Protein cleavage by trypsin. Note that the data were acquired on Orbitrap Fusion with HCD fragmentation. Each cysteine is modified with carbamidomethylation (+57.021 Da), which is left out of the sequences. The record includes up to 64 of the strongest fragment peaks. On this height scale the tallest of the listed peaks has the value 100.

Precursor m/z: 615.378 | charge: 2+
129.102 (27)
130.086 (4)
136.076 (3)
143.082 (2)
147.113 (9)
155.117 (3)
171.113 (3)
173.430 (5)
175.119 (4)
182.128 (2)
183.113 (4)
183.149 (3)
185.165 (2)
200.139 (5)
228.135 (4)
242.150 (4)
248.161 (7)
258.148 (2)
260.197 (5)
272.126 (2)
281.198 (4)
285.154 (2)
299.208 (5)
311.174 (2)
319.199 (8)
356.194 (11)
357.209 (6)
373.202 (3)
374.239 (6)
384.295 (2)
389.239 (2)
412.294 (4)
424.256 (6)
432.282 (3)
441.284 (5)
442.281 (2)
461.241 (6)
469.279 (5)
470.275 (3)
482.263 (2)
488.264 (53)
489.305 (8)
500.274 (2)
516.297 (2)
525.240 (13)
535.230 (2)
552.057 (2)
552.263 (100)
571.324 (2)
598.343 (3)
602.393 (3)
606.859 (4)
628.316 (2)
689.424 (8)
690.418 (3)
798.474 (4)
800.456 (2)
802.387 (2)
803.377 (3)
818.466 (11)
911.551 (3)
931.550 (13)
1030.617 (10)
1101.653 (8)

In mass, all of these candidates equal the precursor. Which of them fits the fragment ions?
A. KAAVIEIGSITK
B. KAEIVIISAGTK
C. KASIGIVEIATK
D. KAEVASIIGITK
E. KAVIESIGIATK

E, which is KAVIESIGIATK.

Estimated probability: 99%
Ion assignments:
mz,ion
147.113,y1
248.161,y2
319.199,y3
432.282,y4
489.305,y5
602.393,y6
689.424,y7
818.466,y8
931.550,y9
1030.617,y10
1101.653,y11
200.139,b2
299.208,b3
412.294,b4
798.474,b8
911.551,b9
129.102,y1-H2O
130.086,y1-NH3
800.456,y8-H2O
182.128,b2-H2O
183.113,b2-NH3
281.198,b3-H2O
384.295,a4
606.859,parent-NH3^2+
242.150,GIA internal
258.148,SIG internal